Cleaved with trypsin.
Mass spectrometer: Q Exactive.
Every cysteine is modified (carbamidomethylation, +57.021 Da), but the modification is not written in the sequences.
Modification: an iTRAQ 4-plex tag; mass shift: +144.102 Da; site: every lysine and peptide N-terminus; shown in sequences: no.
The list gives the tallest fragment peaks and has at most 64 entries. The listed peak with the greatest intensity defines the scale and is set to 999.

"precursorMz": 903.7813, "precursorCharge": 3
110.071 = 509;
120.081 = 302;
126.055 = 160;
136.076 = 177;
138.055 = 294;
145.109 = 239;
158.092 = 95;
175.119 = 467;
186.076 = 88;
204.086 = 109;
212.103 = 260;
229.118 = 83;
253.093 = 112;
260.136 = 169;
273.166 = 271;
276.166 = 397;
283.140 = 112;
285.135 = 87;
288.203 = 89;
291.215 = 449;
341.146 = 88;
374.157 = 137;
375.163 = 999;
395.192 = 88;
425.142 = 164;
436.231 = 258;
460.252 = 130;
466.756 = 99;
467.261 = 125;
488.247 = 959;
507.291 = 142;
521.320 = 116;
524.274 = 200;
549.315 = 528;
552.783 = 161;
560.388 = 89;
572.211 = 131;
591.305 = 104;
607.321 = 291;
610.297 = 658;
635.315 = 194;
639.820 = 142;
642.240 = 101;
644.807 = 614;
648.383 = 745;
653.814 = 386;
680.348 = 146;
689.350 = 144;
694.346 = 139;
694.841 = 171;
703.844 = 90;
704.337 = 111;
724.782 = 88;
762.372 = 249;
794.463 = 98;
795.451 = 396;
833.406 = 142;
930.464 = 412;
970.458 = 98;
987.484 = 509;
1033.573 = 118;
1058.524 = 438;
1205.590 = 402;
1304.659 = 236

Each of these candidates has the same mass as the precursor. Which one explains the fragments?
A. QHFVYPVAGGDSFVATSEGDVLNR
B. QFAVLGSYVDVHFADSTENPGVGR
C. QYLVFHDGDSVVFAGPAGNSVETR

(C)
Compare the matched b and y ions: 2 for A, 2 for B and 20 for C.

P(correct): 0.99
Peak assignments: imm H 110.071; imm F 120.081; imm Y 136.076; whole tag 145.109; y1-NH3+ 158.092; y1+ 175.119; internal VE 229.118; internal HD 253.093; b1+ 273.166; y2+ 276.166; internal GPAG 283.140; internal FH 285.135; internal HDGD 425.142; b2+ 436.231; b6++ 466.756; a3+ 521.320; b7++ 524.274; b3+ 549.315; b8++ 552.783; y5+ 591.305; b9++ 610.297; b10-H2O++ 644.807; b4+ 648.383; b10++ 653.814; b11-H2O++ 694.346; y7+ 762.372; b5+ 795.451; y8+ 833.406; y9+ 930.464; y10-NH3+ 970.458; y10+ 987.484; y11+ 1058.524; y12+ 1205.590; y13+ 1304.659